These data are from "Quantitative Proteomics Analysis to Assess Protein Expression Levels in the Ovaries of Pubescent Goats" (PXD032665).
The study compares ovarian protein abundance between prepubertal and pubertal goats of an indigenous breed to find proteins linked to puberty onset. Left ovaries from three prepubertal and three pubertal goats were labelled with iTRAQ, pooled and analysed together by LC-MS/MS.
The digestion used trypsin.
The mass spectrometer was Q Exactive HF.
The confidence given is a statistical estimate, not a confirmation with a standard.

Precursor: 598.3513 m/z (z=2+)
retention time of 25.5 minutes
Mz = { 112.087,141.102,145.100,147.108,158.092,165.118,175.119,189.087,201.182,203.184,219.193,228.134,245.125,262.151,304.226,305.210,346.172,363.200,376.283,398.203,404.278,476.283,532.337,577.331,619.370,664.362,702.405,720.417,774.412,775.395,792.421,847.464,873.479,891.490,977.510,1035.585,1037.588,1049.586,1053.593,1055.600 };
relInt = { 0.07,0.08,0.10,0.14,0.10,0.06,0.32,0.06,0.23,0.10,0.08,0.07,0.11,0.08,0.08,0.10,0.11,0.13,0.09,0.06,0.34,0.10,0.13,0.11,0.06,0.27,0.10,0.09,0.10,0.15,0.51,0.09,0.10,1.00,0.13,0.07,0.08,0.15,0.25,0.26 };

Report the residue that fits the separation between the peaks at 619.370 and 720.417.
The gap is 101.047, which matches threonine (T), residue mass 101.048.

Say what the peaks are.
y1 175.119, y2 262.151, y3 363.200, y4 476.283, y5 577.331, y6 664.362, y7 792.421, b1 404.278, b2 532.337, b3 619.370, b4 720.417, y1-NH3 158.092, y2-NH3 245.125, y3-NH3 346.172, y7-H2O 774.412, y7-NH3 775.395, b4-H2O 702.405, a1 376.283, int. ST 189.087, imm. R-NH3 112.087

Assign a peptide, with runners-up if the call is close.
[iTRAQ8plex]-VQSTITSR
Assignment confidence: high, 99%

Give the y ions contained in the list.
y1, y2, y3, y4, y5, y6 and y7.

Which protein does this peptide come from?
Inter-alpha-trypsin inhibitor heavy chain 2 (ITIH2, A0A452FV98), residues 134 to 141 (other genes whose proteins hold it: 2).

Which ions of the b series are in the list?
b1, b2, b3 and b4.

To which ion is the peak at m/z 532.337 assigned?
Identity of m/z 532.337: b2 - the first 2 residues (VQ), charge 1+.